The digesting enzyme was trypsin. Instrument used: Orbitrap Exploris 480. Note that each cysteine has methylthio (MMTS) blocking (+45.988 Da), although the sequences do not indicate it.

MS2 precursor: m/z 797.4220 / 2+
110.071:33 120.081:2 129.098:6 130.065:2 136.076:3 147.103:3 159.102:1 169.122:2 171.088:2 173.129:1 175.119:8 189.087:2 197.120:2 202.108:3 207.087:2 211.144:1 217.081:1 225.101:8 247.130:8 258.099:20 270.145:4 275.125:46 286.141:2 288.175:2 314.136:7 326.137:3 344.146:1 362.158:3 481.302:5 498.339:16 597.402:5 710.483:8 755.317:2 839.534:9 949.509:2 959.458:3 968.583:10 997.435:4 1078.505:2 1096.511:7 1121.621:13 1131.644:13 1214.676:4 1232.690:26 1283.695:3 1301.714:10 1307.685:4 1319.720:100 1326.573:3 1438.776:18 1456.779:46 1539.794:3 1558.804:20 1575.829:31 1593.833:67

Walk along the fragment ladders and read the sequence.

Precursor m/z = 797.4220, charge = 2+, neutral mass = 1592.829 Da.

y ions read from the C-terminal end; the starting point is water plus a proton (19.018):
y1 175.119: +156.101 = R
y 498.339: +323.220 = an unread stretch
y 597.402: +99.063 = V
y 710.483: +113.081 = L/I
y 839.534: +129.051 = E
y 968.583: +129.049 = E
y 1131.644: +163.061 = Y
y 1232.690: +101.046 = T
y 1319.720: +87.030 = S
y 1456.779: +137.059 = H
Spacing between the final y ion and MH+: 137.06 = H

The b series is read from the N-terminus and starts from a proton (1.007):
b2 275.125: +274.118 = possibly H + H
b3 362.158: +87.033 = S
b 755.317: +393.159 = an unread stretch
b 997.435: +242.118 = maybe E + L/I, or K + N, or N + Q; order not shown
b 1096.511: +99.076 = V

Putting the steps together: HHSTYEELV[323.220 Da]R. This is not a full sequence. Read L as L or I.

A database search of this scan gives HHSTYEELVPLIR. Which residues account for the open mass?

323.220: PLI, 323.221 by calculation
Its calculated mass is 1592.831 Da, and the precursor gives 1592.829.

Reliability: 99%
Fragment ions: {"imm. H": 110.071, "imm. Y": 136.076, "y(1)": 175.119, "internal ST": 189.087, "internal PL": 211.144, "a(2)": 247.130, "b(2)": 275.125, "b(3)-H2O": 344.146, "b(3)": 362.158, "y(4)": 498.339, "y(5)": 597.402, "y(6)": 710.483, "b(6)": 755.317, "y(7)": 839.534, "y(8)": 968.583, "b(8)": 997.435, "b(9)-H2O": 1078.505, "b(9)": 1096.511, "y(9)": 1131.644, "y(10)-H2O": 1214.676, "y(10)": 1232.690, "y(11)-H2O": 1301.714, "y(11)": 1319.720, "y(12)-H2O": 1438.776, "y(12)": 1456.779, "precursor": 1593.833}